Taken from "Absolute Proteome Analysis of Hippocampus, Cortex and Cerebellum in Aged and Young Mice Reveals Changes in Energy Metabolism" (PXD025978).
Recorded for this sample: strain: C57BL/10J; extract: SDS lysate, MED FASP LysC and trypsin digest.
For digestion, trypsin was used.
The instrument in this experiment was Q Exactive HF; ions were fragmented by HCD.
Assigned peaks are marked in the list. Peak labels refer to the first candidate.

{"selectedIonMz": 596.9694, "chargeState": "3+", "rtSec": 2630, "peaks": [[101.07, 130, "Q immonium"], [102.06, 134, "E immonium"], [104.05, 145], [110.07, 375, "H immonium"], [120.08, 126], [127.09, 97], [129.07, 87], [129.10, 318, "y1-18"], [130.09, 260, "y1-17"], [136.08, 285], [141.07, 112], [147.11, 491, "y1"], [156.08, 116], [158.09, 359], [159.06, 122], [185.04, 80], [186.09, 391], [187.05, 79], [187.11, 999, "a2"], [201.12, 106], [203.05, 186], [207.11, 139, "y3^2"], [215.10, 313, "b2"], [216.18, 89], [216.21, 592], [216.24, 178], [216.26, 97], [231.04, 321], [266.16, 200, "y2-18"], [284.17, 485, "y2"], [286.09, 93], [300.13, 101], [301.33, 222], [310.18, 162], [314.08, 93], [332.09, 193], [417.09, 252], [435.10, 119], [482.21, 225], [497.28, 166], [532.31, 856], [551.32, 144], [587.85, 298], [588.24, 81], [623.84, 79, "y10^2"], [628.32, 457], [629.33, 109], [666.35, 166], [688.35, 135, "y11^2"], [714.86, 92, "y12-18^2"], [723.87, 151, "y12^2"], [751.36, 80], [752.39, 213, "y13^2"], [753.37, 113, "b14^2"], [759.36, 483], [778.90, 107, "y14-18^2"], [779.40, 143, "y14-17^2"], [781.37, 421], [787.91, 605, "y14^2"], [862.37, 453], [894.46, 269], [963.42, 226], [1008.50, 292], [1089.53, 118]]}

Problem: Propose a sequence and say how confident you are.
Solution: DVAGAEALLDRHQEHK [0.99]

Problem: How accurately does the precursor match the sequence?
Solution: With a calculated m/z of 596.9711, the error comes to -2.8 ppm.